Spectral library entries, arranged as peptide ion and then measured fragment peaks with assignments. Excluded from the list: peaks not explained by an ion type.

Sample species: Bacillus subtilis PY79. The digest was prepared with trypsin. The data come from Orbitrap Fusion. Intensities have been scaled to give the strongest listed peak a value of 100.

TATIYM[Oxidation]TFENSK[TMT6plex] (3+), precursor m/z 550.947
- 102.055,"7" = imm(E)
- 120.081,"78" = imm(F)
- 136.076,"21" = imm(Y)
- 145.097,"66" = a2
- 173.092,"34" = b2
- 187.144,"24" = int(TI-CO)
- 215.139,"9" = int(TI)
- 221.129,"16" = int(TF-CO)
- 230.171,"35" = tag ion
- 249.091,"10" = int(M[Oxidation]T)
- 249.124,"10" = int(TF)
- 256.130,"24" = b3-H2O
- 274.140,"15" = b3
- 311.107,"21" = int(YM[Oxidation])
- 369.214,"14" = b4-H2O
- 376.277,"60" = y1
- 378.203,"7" = int(TIY)
- 394.144,"23" = int(YM[Oxidation]T-H2O)
- 412.155,"11" = int(YM[Oxidation]T)
- 445.298,"7" = y2-H2O
- 463.309,"85" = y2
- 532.278,"12" = b5-H2O
- 559.341,"7" = y3-H2O
- 560.326,"27" = y3-NH3
- 577.352,"100" = y3
- 688.384,"22" = y4-H2O
- 689.370,"35" = y4-NH3
- 706.395,"68" = y4
- 836.438,"12" = y5-NH3
- 853.463,"22" = y5
- 937.488,"11" = y6-NH3
- 954.511,"22" = y6
Confidence: 0.99